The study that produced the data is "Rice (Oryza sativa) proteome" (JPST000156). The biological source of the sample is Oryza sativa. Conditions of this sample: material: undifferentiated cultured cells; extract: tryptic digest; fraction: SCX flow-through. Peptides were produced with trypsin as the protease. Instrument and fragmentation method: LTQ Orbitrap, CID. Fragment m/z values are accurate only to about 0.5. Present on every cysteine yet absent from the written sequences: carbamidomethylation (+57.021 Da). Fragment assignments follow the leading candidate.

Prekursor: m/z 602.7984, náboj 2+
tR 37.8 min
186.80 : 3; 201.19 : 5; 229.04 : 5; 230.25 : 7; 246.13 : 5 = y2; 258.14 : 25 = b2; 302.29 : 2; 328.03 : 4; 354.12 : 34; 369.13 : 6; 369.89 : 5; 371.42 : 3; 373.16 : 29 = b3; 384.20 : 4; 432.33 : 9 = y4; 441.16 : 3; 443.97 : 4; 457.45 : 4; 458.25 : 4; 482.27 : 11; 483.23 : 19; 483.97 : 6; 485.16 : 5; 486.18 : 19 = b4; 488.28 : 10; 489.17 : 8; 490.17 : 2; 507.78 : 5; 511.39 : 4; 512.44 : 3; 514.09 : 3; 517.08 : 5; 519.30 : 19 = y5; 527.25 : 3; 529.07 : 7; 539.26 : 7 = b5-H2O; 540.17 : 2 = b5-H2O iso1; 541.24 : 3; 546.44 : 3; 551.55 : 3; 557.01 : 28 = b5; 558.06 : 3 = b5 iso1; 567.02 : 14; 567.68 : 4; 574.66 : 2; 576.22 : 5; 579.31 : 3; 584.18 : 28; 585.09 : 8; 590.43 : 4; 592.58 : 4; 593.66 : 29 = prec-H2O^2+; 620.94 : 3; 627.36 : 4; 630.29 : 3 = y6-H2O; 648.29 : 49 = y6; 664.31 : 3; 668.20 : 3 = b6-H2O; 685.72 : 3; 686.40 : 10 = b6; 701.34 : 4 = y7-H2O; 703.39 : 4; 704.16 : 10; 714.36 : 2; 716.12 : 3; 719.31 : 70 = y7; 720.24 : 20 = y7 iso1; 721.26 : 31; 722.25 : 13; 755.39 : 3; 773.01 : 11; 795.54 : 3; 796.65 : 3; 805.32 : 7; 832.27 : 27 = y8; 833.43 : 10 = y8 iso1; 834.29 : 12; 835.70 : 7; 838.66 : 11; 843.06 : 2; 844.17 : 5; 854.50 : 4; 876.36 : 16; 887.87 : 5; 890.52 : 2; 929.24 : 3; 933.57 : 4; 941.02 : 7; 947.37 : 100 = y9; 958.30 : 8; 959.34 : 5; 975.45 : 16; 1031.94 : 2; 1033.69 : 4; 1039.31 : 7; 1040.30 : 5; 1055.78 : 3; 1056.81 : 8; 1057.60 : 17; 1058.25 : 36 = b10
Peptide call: AWDLAESDAVK
Confidence in the match: very strong
Calculated mass: 1203.5772 Da | Error: +4.2 ppm | Bonds covered: 8 of 10